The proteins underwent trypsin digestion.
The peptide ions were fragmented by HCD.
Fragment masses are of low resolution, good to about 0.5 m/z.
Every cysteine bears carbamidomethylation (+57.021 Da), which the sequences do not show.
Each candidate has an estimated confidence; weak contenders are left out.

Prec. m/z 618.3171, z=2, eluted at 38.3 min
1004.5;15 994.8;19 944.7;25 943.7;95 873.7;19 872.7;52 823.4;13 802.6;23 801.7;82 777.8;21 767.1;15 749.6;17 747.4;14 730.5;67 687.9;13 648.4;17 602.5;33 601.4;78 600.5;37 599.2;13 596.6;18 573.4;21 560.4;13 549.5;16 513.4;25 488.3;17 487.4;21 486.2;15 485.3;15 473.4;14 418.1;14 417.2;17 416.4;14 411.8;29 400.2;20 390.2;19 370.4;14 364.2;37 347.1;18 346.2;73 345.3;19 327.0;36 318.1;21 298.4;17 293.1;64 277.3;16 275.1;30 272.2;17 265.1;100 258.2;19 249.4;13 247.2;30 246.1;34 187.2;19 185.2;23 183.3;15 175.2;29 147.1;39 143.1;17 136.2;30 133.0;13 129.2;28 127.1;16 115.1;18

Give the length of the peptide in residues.
Residues: 12.

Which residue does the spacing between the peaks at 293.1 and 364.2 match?
The gap is 71.1, which matches alanine (A), residue mass 71.0.

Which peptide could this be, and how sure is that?
EYAAAEGAQVVK (99%)

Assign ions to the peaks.
129.2 -> y1-H2O, 136.2 -> imm Y, 147.1 -> y1, 246.1 -> y2, 265.1 -> a2, 275.1 -> b2-H2O, 293.1 -> b2, 345.3 -> y3, 346.2 -> b3-H2O, 364.2 -> b3, 417.2 -> b4-H2O, 473.4 -> y4, 601.4 -> y6, 602.5 -> y6 M+1, 730.5 -> y7, 801.7 -> y8, 802.6 -> y8 M+1, 872.7 -> y9, 873.7 -> y9 M+1, 943.7 -> y10, 944.7 -> y10 M+1

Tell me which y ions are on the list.
y1, y2, y3, y4, y6, y7, y8, y9 and y10.